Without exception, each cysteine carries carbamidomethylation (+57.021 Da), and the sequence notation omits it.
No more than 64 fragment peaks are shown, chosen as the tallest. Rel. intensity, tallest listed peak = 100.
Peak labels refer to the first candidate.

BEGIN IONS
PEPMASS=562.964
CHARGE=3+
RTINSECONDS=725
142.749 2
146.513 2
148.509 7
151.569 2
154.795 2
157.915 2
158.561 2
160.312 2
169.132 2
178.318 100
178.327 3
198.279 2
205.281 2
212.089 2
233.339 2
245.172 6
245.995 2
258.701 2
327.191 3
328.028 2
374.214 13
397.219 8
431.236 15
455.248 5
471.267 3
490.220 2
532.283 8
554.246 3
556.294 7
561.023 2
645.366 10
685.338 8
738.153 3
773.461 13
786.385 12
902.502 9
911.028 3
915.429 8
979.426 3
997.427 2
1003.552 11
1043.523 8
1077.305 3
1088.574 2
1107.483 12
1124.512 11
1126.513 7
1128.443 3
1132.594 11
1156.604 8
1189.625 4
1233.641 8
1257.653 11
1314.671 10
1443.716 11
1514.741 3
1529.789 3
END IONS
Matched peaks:
245.172 → c2
327.191 → z3
374.214 → c3
431.236 → c4
455.248 → z4
471.267 → y4
532.283 → c5
556.294 → z5
645.366 → c6
685.338 → z6
773.461 → c7
786.385 → z7
902.502 → c8
915.429 → z8
1003.552 → c9
1043.523 → z9
1132.594 → c10
1156.604 → z10
1233.641 → c11
1257.653 → z11
1314.671 → z12
1443.716 → z13
1514.741 → z14
1529.789 → c14
Assignment: RAEGTLKETETQAPR (prob. 99%)
Modified residues: none
Molecular formula: C69H119N23O26
Cleavages seen: 13 of 14
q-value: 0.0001
Measured neutral mass: 1685.870 Da
Residues the ladder does not order: A13-P14

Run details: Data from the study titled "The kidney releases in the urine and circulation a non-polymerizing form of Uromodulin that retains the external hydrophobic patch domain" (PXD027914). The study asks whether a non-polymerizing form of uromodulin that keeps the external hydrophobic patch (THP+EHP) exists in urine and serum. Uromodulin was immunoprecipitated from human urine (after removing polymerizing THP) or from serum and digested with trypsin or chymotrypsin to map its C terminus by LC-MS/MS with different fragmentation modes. Recorded for this sample: organism: Homo sapiens; method: Orbitrap Fusion Lumos, trypsin digest, EThcD. Digestion: trypsin. Peptide fragmentation: EThcD.